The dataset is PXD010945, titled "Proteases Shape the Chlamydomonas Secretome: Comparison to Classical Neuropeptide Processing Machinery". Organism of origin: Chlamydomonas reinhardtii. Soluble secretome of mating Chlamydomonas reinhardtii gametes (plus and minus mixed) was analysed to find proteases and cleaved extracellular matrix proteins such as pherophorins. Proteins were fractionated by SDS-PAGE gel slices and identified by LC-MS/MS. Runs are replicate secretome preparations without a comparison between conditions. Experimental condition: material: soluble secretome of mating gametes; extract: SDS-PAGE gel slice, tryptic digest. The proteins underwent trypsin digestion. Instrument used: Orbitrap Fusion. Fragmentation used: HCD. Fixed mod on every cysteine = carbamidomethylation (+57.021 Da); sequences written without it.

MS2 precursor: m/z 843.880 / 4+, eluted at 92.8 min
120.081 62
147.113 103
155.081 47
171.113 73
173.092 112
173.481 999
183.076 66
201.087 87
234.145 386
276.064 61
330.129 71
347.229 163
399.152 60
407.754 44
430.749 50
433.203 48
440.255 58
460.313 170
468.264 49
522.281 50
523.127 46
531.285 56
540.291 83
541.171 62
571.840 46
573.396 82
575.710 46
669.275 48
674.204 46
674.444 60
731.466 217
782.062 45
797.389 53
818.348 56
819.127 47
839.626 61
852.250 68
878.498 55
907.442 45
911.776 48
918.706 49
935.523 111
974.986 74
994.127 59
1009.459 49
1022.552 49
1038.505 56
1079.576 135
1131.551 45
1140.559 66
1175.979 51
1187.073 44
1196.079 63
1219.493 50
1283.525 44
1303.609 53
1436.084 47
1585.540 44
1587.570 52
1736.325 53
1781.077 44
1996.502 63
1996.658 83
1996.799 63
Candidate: EAESCDCLQGFQVCHSLGGGTGSGM(ox)GTLLISK
How sure: 99%
Formula: C137H222N40O51S4 | Theoretical neutral mass: 3371.4890 Da | Intensity explained: 53% | Bond coverage: 16 of 31 | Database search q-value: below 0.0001 | Source protein: Tubulin beta-1/beta-2 chain (TUBB1, P04690) | Residues: 123-154 | Species: Chlamydomonas reinhardtii
Peaks accounted for: 120.081 (immonium F), 147.113 (y1), 171.113 (int(LG)), 173.092 (a2), 183.076 (b2-H2O), 201.087 (b2), 234.145 (y2), 276.064 (int(CD)), 330.129 (b3), 347.229 (y3), 399.152 (b4-H2O), 430.749 (y8-H2O(2+)), 460.313 (y4), 468.264 (y9(2+)), 523.127 (int(SCDC)), 531.285 (y11-H2O(2+)), 540.291 (y11(2+)), 573.396 (y5), 674.204 (b6-H2O), 674.444 (y6), 731.466 (y7), 839.626 (prec-NH3(4+)), 852.250 (b7), 878.498 (y8), 935.523 (y9), 1022.552 (y10), 1038.505 (y21(2+)), 1079.576 (y11), 1131.551 (y23-H2O(2+)), 1140.559 (y23(2+)), 1175.979 (b22(2+)), 1196.079 (y24-NH3(2+)), 1219.493 (b23(2+))